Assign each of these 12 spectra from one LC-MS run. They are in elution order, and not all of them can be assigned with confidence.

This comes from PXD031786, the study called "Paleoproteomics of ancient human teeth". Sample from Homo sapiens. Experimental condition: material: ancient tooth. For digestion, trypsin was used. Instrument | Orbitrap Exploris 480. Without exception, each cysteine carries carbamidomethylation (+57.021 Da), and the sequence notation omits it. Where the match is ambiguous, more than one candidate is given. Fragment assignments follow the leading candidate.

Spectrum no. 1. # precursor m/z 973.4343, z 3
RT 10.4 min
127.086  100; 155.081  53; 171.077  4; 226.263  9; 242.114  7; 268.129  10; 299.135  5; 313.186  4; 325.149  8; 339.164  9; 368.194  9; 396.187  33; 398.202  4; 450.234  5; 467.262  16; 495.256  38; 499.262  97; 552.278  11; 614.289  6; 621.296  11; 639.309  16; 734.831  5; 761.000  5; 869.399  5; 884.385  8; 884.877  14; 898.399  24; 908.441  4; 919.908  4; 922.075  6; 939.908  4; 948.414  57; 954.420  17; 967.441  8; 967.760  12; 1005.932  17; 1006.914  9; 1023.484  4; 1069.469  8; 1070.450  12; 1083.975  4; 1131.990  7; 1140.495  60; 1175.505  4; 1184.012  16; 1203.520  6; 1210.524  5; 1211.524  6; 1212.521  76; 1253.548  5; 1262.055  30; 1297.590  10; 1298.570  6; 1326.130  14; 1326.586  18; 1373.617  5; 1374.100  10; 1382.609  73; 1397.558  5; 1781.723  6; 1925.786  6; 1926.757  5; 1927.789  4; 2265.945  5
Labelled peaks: no ion series assigned
Putative peptide: no peptide assigned

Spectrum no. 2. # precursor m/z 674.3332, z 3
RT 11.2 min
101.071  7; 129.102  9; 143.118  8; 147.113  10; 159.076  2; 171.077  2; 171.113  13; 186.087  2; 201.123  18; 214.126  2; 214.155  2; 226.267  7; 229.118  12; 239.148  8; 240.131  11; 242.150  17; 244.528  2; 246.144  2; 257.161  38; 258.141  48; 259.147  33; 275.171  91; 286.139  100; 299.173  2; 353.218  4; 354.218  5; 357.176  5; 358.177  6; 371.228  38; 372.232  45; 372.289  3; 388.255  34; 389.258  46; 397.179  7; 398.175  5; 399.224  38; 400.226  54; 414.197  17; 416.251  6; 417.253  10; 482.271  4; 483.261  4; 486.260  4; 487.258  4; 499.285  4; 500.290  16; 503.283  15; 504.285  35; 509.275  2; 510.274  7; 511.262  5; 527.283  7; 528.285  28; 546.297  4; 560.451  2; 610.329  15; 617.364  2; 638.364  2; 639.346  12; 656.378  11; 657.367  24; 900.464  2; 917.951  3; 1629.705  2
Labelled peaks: no ion series assigned
Putative peptide: not identified

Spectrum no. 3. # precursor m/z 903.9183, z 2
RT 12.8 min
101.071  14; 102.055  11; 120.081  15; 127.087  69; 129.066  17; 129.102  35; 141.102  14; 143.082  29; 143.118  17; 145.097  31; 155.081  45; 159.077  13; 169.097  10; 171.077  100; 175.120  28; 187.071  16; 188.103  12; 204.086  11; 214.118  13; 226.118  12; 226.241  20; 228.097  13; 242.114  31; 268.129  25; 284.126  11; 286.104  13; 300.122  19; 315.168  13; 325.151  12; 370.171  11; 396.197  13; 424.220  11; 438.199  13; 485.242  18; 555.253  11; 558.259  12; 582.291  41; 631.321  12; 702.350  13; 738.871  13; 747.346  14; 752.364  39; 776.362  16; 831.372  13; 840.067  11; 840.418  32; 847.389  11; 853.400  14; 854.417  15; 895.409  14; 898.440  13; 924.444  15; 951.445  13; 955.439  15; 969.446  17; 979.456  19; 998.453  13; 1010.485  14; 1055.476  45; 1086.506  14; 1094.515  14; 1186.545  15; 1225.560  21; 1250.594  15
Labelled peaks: no ion series assigned
Putative peptide: no reliable match

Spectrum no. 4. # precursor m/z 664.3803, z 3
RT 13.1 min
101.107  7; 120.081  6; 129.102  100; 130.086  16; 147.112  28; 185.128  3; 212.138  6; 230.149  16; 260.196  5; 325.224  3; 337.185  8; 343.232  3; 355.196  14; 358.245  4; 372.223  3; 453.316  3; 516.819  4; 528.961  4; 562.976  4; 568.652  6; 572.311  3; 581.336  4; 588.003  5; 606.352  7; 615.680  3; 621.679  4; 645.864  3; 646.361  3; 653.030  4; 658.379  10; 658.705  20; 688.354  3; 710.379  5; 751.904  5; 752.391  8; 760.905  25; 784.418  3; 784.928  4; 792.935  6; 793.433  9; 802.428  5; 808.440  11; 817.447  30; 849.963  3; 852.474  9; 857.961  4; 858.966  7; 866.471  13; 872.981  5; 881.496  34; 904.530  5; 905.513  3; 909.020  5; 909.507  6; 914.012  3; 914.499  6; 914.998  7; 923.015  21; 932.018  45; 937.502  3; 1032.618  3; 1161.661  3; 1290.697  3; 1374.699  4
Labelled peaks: no ion series assigned
Putative peptide: no confident match

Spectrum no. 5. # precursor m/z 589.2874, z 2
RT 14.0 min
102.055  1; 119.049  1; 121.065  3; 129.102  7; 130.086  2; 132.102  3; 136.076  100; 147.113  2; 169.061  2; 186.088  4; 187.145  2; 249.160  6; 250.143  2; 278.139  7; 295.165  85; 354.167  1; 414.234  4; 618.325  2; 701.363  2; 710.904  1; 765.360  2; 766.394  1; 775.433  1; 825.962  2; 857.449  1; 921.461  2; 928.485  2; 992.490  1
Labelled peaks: no ion series assigned
Putative peptide: no confident match

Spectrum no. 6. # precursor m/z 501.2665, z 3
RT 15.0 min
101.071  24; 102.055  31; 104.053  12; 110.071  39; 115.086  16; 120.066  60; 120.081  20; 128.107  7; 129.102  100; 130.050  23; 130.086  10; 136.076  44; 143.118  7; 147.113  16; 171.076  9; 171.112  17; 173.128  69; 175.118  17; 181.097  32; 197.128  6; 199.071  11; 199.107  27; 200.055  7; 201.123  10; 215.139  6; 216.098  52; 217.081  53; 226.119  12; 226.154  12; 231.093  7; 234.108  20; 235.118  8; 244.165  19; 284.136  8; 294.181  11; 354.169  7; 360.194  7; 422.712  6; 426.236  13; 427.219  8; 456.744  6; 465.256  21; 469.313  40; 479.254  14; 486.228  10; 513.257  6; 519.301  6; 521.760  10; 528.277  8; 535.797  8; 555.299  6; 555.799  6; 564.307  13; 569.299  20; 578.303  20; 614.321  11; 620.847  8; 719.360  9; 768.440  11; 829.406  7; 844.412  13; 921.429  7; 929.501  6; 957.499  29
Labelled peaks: no ion series assigned
Putative peptide: no confident match

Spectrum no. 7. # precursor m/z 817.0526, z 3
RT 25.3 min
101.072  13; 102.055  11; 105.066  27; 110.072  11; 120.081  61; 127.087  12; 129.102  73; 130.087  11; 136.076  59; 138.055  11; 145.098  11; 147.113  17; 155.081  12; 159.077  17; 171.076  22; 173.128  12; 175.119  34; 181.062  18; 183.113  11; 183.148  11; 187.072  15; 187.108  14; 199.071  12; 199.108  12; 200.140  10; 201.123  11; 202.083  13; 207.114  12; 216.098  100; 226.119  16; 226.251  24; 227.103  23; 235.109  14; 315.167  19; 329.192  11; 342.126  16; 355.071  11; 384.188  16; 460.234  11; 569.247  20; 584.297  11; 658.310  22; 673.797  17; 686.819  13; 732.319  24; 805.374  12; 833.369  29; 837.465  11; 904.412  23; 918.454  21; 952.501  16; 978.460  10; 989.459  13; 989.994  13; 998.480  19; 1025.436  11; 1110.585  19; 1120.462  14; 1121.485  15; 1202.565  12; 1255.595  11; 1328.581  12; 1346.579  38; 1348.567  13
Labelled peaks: no ion series assigned
Putative peptide: unassigned

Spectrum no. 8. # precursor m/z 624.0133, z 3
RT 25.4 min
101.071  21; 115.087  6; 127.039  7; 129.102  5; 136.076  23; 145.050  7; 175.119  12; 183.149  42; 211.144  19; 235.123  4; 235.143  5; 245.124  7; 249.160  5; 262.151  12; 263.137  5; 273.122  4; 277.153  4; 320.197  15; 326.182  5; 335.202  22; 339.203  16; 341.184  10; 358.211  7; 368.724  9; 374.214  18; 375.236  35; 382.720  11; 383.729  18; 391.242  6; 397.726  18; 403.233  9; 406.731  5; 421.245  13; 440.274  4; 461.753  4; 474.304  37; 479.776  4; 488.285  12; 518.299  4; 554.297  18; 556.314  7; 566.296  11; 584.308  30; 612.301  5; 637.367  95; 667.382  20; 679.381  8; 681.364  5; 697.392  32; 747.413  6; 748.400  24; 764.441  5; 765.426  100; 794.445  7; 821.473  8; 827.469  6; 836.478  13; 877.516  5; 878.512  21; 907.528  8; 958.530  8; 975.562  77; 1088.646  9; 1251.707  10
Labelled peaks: no ion series assigned
Putative peptide: unknown

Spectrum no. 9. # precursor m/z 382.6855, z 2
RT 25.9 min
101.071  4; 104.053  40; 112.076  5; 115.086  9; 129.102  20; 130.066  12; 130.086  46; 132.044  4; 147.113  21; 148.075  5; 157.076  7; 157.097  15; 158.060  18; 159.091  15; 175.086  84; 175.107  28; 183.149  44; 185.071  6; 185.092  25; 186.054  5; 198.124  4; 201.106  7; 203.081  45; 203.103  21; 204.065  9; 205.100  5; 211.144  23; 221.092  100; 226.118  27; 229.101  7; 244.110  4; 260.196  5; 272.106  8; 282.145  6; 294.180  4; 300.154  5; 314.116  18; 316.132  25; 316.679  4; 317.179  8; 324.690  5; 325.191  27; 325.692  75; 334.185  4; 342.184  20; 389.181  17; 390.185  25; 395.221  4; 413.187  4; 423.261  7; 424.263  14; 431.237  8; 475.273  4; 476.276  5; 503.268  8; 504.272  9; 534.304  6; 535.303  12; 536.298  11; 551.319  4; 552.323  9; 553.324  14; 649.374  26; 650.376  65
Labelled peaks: no ion series assigned
Putative peptide: unknown

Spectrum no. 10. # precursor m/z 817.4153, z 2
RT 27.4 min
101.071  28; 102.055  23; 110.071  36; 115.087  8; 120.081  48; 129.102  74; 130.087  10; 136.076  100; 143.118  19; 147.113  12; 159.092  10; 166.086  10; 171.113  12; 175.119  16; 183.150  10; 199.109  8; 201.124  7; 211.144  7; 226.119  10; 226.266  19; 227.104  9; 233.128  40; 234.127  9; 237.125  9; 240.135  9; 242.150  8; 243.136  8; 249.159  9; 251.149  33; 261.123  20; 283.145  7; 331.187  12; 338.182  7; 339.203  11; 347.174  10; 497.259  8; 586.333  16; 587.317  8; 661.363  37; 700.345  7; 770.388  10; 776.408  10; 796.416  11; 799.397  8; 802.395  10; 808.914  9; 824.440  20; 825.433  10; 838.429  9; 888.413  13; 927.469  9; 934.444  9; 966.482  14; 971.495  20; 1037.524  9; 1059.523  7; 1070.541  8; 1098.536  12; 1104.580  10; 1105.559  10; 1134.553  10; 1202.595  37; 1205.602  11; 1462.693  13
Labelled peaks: no ion series assigned
Putative peptide: unidentified

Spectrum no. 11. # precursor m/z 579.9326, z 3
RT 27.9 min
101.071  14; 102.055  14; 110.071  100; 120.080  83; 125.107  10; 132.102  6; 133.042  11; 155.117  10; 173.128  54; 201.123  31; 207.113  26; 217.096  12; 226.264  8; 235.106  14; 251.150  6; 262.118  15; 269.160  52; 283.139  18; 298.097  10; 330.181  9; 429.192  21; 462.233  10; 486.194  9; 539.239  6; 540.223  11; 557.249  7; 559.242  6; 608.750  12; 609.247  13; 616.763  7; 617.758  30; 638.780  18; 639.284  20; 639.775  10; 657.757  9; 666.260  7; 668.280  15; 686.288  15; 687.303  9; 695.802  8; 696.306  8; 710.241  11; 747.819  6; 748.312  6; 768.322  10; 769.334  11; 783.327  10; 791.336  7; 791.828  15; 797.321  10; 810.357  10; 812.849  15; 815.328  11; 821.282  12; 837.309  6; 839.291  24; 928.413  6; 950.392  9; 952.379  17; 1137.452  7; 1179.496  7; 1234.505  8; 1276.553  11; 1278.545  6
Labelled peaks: no ion series assigned
Putative peptide: no peptide assigned

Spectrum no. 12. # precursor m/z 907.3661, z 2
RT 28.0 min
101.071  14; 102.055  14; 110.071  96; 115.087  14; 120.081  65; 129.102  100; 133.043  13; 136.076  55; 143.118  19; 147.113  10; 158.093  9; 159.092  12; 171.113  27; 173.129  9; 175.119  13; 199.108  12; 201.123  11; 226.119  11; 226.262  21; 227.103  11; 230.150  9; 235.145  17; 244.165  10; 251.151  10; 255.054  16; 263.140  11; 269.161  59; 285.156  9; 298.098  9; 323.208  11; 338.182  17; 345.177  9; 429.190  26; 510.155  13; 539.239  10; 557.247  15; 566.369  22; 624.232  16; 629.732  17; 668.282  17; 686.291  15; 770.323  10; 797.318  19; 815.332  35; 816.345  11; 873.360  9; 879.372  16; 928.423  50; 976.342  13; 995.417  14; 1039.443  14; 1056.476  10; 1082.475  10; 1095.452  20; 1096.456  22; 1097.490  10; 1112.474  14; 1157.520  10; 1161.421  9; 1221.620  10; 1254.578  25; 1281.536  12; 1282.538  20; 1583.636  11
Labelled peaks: no ion series assigned
Putative peptide: no peptide assigned